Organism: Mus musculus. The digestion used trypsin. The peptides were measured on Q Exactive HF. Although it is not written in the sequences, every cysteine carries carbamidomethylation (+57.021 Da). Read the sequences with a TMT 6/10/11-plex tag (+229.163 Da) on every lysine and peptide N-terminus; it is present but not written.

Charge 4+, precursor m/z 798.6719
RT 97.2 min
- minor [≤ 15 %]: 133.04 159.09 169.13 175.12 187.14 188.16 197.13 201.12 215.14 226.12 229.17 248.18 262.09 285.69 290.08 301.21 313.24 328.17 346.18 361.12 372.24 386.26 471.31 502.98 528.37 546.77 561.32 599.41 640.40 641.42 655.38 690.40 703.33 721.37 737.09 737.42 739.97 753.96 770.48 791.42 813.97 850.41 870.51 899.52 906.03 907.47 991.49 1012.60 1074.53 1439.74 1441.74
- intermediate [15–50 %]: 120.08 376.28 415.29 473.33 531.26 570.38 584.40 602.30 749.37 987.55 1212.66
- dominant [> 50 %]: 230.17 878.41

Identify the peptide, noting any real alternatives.
EGDAFELTCEAIGKPQPVMVTWVR, 0.99

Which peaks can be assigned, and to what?
120.08: immonium F
133.04: immonium C(cam)
159.09: immonium W
175.12: y1
230.17: intact tag
328.17: int. PVM
361.12: int. CEA
528.37: int. IGK
531.26: b3
561.32: y4
599.41: int. AIGK
602.30: b4
640.40: int. GKPQ
721.37: a5
749.37: b5
791.42: y6
813.97: y12(2+)
850.41: a6
870.51: y13(2+)
878.41: b6
906.03: y14(2+)
987.55: y8
991.49: b7
1074.53: b8-H2O
1212.66: y10
Probably co-isolated: AAVLWELHKPFTIEDIEVAPPK (4+, m/z 798.47): b2 372.24, y1 376.28, b3 471.31, y2 473.33, y3 570.38, b4 584.40, y4 641.42, b5 770.48, b6 899.52, b7 1012.60